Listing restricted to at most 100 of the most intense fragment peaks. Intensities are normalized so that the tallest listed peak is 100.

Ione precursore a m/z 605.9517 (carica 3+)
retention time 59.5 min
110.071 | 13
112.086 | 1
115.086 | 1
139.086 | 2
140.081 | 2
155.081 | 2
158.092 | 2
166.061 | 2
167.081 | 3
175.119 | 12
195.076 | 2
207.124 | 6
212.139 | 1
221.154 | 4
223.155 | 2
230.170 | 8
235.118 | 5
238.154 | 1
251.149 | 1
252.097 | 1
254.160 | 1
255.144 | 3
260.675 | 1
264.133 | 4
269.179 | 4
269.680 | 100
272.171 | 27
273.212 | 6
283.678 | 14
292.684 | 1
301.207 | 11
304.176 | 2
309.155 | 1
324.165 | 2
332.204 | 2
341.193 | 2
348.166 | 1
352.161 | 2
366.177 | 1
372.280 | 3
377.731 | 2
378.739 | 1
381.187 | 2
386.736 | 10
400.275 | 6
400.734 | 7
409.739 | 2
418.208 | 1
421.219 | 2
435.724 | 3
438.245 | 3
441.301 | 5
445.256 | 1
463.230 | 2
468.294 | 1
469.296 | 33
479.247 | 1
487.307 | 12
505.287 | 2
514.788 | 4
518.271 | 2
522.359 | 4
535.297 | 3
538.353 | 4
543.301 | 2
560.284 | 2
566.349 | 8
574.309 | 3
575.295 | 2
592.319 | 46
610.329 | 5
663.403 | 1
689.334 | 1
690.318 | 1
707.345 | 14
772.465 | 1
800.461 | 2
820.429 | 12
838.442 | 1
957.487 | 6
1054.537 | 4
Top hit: [TMT6plex]-AVS[Phospho]PPHLDGPPS[Phospho]PR
Match probability: 0.99
Other possibilities: none in contention
PTMs: a TMT 6/10/11-plex tag on the N-terminus, phosphorylation on S3 and phosphorylation on S12; Elemental formula: C71[13C]4H121N20[15N]O27P2; Calculated mass: 1814.8321 Da; Mass error: +0.7 ppm; Intensity explained: 55%; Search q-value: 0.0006; Order not shown by the fragments: S3-P11
Labelled peaks:
110.071 → imm. H
112.086 → imm. R-NH3
155.081 → internal-GP
158.092 → y1-NH3+
175.119 → y1+
207.124 → internal-PH-CO
223.155 → internal-HL-CO
230.170 → intact tag
235.118 → internal-PH
251.149 → internal-HL
254.160 → y2-H2O+
255.144 → y2-NH3+
272.171 → y2+
273.212 → a1+
301.207 → b1+
341.193 → y3-H3PO4+
366.177 → internal-HLD
372.280 → a2+
400.275 → b2+
400.734 → b6-H3PO4++
438.245 → y4-H3PO4+
445.256 → internal-PPHL
463.230 → internal-PHLD
469.296 → b3-H3PO4+
479.247 → y9-H3PO4++
514.788 → b8-H3PO4++
535.297 → y5-H3PO4+
543.301 → b9-H3PO4++
560.284 → internal-PPHLD
566.349 → b4-H3PO4+
592.319 → y6-H3PO4+
663.403 → b5-H3PO4+
689.334 → b11++
707.345 → y7-H3PO4+
800.461 → b6-H3PO4+
820.429 → y8-H3PO4+
957.487 → y9-H3PO4+
1054.537 → y10-H3PO4+

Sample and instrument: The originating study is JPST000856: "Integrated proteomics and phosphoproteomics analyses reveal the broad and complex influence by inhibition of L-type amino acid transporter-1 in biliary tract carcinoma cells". Taxon: Homo sapiens. Conditions of this sample: strain: KKU-100; material: biliary tract cancer cells; extract: IMAC phosphopeptide enrichment. The proteins underwent trypsin digestion. Run on Q Exactive.